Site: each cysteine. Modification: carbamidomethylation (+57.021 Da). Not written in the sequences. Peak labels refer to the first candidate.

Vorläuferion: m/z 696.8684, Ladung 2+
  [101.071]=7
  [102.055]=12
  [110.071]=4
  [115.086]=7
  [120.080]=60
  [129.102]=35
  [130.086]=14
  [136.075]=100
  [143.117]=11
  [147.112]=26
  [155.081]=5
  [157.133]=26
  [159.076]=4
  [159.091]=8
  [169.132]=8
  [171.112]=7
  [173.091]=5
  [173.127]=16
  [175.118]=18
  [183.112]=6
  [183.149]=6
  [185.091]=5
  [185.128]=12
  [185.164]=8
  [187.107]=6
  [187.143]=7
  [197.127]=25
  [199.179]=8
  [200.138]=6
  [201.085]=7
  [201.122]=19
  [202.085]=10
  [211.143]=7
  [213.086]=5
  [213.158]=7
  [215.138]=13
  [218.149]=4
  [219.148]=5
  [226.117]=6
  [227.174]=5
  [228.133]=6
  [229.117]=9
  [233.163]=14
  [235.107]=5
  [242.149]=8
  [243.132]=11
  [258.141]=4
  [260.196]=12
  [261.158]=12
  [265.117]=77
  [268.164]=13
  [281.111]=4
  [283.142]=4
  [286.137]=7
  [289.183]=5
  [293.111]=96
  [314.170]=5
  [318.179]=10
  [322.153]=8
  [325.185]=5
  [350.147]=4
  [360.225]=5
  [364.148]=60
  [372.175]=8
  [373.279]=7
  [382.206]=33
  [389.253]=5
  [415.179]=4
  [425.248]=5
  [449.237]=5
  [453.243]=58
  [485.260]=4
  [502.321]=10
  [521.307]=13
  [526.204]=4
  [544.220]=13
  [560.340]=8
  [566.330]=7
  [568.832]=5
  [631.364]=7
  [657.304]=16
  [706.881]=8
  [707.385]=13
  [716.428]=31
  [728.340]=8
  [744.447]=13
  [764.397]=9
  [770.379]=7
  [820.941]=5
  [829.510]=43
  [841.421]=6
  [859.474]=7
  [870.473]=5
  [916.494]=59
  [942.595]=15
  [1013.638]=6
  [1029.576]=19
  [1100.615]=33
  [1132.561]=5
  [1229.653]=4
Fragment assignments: 147.11 y1, 260.20 y2, 373.28 y3, 502.32 y4, 631.36 y5, 744.45 y6, 859.47 y7, 916.49 y8, 1029.58 y9, 1100.62 y10, 1229.65 y11, 293.11 b2, 364.15 b3, 129.10 y1-H2O, 130.09 y1-NH3, 265.12 a2, 242.15 int(AIG), 286.14 int(IGN[Deamidated]), 314.17 int(EAI), 372.18 int(LEE), 415.18 int(GN[Deamidated]LE), 485.26 int(LEEI), 102.06 imm. E, 136.08 imm. Y
Leading candidate: YEAIGN[Deamidated]LEEILK, near certain
Modified residues: deamidation on N6 | Formula: C63H101N13O22 | Calculated monoisotopic mass: 1391.7184 Da | Precursor mass error: +2.8 ppm | Intensity explained: 44% | Cleavages seen: 11 of 11 | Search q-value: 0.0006 | Neutral mass: 1391.722 Da | Order not fixed by the main ion series: none

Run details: Digestion was done with trypsin. Acquisition details: instrument Q Exactive Plus, fragmentation HCD.